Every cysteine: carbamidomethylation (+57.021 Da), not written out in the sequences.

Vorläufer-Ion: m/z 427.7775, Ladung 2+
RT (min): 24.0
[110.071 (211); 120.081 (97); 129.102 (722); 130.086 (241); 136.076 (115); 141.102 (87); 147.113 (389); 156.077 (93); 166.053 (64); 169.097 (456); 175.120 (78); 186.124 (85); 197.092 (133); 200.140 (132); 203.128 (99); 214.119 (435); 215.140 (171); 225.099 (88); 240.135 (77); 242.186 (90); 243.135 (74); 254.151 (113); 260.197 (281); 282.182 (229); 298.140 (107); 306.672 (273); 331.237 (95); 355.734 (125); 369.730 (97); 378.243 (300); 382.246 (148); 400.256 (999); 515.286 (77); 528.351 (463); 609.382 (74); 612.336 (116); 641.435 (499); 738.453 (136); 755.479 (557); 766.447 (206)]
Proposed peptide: VNIKPGVK [99%]
Calculated monoisotopic mass: 853.5385 Da
Mass error: +2.2 ppm
Backbone bonds with an ion: 5 of 7
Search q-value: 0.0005
Taxon: Danio rerio
Marked peaks:
[110.071 (211) [unassigned]; 120.081 (97) [unassigned]; 129.102 (722) [y1-H2O]; 130.086 (241) [y1-NH3]; 136.076 (115) [unassigned]; 141.102 (87) [unassigned]; 147.113 (389) [y1]; 156.077 (93) [unassigned]; 166.053 (64) [unassigned]; 169.097 (456) [unassigned]; 175.120 (78) [unassigned]; 186.124 (85) [a2]; 197.092 (133) [b2-NH3]; 200.140 (132) [unassigned]; 203.128 (99) [unassigned]; 214.119 (435) [b2]; 215.140 (171) [unassigned]; 225.099 (88) [unassigned]; 240.135 (77) [unassigned]; 242.186 (90) [int IK]; 243.135 (74) [unassigned]; 254.151 (113) [int PGV]; 260.197 (281) [unassigned]; 282.182 (229) [unassigned]; 298.140 (107) [unassigned]; 306.672 (273) [unassigned]; 331.237 (95) [unassigned]; 355.734 (125) [unassigned]; 369.730 (97) [y7-NH3++]; 378.243 (300) [y7++]; 382.246 (148) [y4-H2O]; 400.256 (999) [y4]; 515.286 (77) [unassigned]; 528.351 (463) [y5]; 609.382 (74) [unassigned]; 612.336 (116) [unassigned]; 641.435 (499) [y6]; 738.453 (136) [y7-NH3]; 755.479 (557) [y7]; 766.447 (206) [unassigned]]

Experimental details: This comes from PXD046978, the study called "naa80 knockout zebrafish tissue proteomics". Sample origin: Danio rerio. Conditions of this sample: material: gut; genotype: wild type. Enzyme: trypsin. Acquisition: HCD on Orbitrap Exploris 480.